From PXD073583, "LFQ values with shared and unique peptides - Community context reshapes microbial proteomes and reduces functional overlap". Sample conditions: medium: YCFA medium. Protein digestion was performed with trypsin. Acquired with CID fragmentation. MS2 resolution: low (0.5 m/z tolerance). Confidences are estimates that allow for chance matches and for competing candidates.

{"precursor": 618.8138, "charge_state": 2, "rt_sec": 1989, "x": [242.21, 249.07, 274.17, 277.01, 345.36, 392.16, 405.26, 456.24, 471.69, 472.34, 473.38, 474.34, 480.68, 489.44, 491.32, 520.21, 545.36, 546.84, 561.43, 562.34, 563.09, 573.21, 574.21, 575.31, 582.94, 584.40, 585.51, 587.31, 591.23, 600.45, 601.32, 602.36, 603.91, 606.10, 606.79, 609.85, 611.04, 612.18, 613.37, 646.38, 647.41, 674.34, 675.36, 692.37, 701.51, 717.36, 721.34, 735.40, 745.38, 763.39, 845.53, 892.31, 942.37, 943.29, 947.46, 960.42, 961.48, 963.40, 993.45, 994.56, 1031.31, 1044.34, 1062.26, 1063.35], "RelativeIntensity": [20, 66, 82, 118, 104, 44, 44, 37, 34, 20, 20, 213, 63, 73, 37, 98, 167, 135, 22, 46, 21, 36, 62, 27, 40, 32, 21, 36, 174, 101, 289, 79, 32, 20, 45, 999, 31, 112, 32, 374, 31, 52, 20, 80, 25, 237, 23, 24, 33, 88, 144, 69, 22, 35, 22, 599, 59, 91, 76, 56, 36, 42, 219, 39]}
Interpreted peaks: 249.07 a2; 274.17 y2; 277.01 b2; 345.36 y3; 392.16 b3; 456.24 y4-H2O; 474.34 y4; 520.21 b4; 545.36 y5; 573.21 b5-H2O; 574.21 b5-NH3; 575.31 b5-NH3 13C; 591.23 b5; 609.85 precursor-H2O²⁺; 646.38 y6; 647.41 y6 13C; 674.34 b6-H2O; 692.37 b6; 717.36 y7; 745.38 b7-H2O; 763.39 b7; 845.53 y8; 892.31 b8; 942.37 y9-H2O; 960.42 y9; 961.48 y9 13C; 963.40 b9; 1062.26 b10; 1063.35 b10 13C
Suggested sequence: LYDQATAEAVR
Confidence: very high
Modified residues: none; Precursor error: -1.3 ppm; Intensity explained: 71%; Cleavages seen: 9 of 10; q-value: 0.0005; Species: Butyrivibrio fibrisolvens